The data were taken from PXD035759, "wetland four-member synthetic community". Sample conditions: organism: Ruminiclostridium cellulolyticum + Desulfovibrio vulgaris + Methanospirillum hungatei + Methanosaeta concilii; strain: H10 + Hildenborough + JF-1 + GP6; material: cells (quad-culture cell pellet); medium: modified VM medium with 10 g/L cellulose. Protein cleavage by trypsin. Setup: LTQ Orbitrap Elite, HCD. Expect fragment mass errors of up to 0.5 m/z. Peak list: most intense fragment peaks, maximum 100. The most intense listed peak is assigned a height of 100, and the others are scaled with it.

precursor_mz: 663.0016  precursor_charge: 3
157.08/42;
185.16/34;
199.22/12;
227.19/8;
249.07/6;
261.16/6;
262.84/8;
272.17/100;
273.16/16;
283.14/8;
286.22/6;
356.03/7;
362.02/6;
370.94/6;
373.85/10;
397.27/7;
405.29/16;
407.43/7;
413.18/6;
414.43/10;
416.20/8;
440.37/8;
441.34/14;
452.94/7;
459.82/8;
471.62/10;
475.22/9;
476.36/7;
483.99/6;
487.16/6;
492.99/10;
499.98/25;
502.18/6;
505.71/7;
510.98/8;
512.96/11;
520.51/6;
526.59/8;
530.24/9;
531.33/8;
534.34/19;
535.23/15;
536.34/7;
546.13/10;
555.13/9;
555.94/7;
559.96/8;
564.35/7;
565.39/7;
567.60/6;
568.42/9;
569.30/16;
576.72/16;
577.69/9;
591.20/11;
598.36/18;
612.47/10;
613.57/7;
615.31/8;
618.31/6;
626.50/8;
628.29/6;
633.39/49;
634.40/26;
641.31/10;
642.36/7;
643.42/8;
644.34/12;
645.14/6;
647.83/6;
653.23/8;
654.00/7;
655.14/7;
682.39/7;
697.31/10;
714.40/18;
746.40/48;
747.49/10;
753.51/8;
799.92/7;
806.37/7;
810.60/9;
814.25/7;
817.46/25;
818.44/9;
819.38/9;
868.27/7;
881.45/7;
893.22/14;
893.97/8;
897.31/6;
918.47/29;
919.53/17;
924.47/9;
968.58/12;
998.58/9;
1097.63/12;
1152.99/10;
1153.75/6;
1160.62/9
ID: AISDNNVLNGATAIVM(+15.99)DPR (confidence 99%)
Chemical formula: C82H139N25O30S | Calculated mass: 1985.9840 Da | Precursor mass error: -0.5 ppm | Bond coverage: 10 of 18 | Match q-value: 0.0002 | Species: Ruminiclostridium cellulolyticum | Observed mass: 1985.983 Da
Peak annotations: 157.08 a2 or y1-18; 185.16 b2; 272.17 y2 or b3; 373.85 y6^2+; 459.82 y8^2+; 471.62 b9^2+; 499.98 b10^2+; 534.34 y4; 612.47 b13-18^2+; 633.39 y5; 634.40 y5 13C; 697.31 b7-17; 714.40 b7; 746.40 y6; 747.49 y6 13C; 817.46 y7; 818.44 y7 13C; 918.47 y8; 919.53 y8 13C; 998.58 b10; 1160.62 y11